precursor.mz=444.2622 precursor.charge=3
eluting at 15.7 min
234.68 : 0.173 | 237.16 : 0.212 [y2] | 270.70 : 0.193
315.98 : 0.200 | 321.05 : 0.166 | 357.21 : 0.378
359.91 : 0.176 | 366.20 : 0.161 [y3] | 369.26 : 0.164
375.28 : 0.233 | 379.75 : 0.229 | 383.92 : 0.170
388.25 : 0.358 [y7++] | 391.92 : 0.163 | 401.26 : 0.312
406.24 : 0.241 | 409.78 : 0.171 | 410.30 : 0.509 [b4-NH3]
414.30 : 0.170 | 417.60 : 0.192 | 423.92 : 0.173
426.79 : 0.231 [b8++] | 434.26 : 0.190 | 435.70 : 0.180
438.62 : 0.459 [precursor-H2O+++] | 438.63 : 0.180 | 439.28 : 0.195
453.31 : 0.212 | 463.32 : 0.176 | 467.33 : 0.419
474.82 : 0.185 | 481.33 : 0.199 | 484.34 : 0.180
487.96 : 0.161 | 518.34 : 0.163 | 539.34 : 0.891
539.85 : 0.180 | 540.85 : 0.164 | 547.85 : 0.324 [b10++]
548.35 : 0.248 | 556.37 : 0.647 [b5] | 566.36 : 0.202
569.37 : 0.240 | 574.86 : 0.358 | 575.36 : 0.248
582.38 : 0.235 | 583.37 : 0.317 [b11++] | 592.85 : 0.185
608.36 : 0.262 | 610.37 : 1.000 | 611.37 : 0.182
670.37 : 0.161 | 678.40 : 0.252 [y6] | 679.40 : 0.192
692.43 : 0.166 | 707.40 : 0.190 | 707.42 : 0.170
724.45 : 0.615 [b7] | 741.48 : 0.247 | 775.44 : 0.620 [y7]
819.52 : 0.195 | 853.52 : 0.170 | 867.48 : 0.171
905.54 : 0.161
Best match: KVKAEPAKIEAF
ID confidence: 99%
Formula: C62H103N15O17
Theoretical neutral mass: 1329.7656 Da
Mass error: -0.6 ppm
Share of listed intensity explained: 28%

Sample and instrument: The sample comes from Homo sapiens. Experimental condition: material: neural retina; clinical group: healthy (no visual impairment). The protease here was chymotrypsin. Source instrument: timsTOF Pro 2. Low-resolution MS/MS; allow 0.5 m/z on fragment masses.